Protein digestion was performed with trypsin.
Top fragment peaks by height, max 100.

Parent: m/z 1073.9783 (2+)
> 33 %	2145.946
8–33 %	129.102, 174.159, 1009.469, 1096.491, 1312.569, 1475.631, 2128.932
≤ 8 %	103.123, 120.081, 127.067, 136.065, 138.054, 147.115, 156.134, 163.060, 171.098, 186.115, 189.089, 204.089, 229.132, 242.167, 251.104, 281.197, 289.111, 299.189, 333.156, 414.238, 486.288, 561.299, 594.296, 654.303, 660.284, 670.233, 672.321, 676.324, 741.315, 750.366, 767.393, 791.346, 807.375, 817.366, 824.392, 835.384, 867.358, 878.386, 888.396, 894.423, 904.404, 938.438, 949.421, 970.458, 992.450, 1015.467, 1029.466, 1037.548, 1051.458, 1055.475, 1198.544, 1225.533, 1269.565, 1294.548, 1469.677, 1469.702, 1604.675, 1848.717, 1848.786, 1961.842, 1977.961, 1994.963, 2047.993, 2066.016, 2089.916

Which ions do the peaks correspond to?
y11 at 1312.57, y12 at 1475.63, y9 at 1096.49, y8 at 949.42, y7 at 878.39, y5 at 676.32, y10 at 1225.53, y16 at 1961.84, b7 at 835.38, y13 at 1604.68, y4 at 561.30, b6 at 672.32, b9 at 1051.46, b4 at 414.24, y6 at 791.35, y17 at 2089.92, b11 at 1269.57, b3-18 at 281.20, imm(F) at 120.08, y11-18 at 1294.55, b7-18 at 817.37, b8-18 at 904.40, y14(2+) at 867.36, b6-18 at 654.30

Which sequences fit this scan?
GKLDEEYSEFASDDEKER
Assignment confidence: 0.99